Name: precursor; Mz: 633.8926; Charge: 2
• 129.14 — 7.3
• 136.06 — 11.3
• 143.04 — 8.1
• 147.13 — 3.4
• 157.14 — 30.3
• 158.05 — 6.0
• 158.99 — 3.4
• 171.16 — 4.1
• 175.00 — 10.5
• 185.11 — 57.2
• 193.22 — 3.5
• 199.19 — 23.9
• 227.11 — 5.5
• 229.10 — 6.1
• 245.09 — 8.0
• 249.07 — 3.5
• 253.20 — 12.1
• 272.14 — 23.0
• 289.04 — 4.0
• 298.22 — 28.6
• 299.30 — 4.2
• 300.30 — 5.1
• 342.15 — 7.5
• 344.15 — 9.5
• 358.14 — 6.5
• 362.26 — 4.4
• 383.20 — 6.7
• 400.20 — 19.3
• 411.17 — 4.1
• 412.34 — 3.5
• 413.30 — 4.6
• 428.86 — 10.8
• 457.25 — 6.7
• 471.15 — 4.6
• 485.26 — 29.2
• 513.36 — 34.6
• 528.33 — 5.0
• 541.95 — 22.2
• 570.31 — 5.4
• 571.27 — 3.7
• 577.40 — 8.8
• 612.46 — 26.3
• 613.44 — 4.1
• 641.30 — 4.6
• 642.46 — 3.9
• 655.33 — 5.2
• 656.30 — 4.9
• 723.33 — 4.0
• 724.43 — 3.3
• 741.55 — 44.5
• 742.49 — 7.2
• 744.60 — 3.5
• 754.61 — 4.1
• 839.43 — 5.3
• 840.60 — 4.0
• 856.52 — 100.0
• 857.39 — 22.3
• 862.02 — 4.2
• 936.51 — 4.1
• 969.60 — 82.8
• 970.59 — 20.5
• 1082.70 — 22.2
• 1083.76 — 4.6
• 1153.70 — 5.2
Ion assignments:
- 175.00: y1 +R
- 272.14: y2 +P
- 400.20: y3 +K
- 513.36: y4 +I
- 612.46: y5 +V
- 741.55: y6 +E
- 856.52: y7 +D
- 428.86: y7^2
- 969.60: y8 +I
- 485.26: y8^2
- 1082.70: y9 +I
- 541.95: y9^2
- 1153.70: y10 +A
- 577.40: y10^2
- 185.11: b2 +LA
- 298.22: b3 +I
- 411.17: b4 +I
- 655.33: b6 +DE
- 839.43: y7-NH3
- 157.14: a2 or y1-H2O
- 613.44: y5 iso1
- 742.49: y6 iso1
- 857.39: y7 iso1
- 970.59: y8 iso1
- 1083.76: y9 iso1
Peptide call: LAIIDEVIKPR
Posterior probability: 0.99
Modifications: none
Elemental formula: C58H103N15O16
Monoisotopic mass: 1265.7707 Da
Error: -0.1 ppm
Backbone bonds with an ion: 10 of 10
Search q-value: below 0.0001
Protein: Adenosine deaminase (add, A0QT14)
Protein positions: 350-360
Organism: Mycolicibacterium smegmatis
Measured neutral mass: 1265.771 Da
Order not shown by the fragments: none

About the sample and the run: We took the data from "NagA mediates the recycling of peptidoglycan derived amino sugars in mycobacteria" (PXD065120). Sampled organism(s): Mycolicibacterium smegmatis. The sample: material: whole cells; medium: Middlebrook 7H9; time: mid-exponential phase (OD600 0.8); genotype: nagA deletion mutant. Protein digestion was performed with trypsin. The instrument in this experiment was Orbitrap Fusion. Fragment masses are of low resolution, good to about 0.5 m/z.